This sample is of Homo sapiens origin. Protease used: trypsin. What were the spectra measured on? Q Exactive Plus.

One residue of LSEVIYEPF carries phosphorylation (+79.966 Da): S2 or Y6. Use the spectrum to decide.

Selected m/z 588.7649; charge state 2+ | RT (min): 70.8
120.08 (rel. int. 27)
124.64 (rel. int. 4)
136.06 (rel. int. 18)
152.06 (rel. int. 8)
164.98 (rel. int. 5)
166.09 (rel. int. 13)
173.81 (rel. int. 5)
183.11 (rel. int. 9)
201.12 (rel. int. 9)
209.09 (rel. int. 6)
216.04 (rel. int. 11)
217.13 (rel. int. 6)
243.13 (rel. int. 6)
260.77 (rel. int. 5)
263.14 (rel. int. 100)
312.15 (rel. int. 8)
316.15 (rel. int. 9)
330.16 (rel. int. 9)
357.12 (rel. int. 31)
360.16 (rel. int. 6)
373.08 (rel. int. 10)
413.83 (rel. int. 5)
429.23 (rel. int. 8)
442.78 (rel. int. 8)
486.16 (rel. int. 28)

A fit to b2 at 201.12, b3 at 330.16 and b4 at 429.23 is obtained with Y6 and not with S2. Modified at Y6: LSEVIY[Phospho]EPF.

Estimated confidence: very strong, 99%
Assignments:
ion	m/z
imm F	120.08
y1	166.09
b2-H2O	183.11
b2	201.12
imm Y(ph)	216.04
y2	263.14
b3-H2O	312.15
internal SEV	316.15
b3	330.16
internal IY[Phospho]	357.12
internal Y[Phospho]E	373.08
b4	429.23
internal IY[Phospho]E	486.16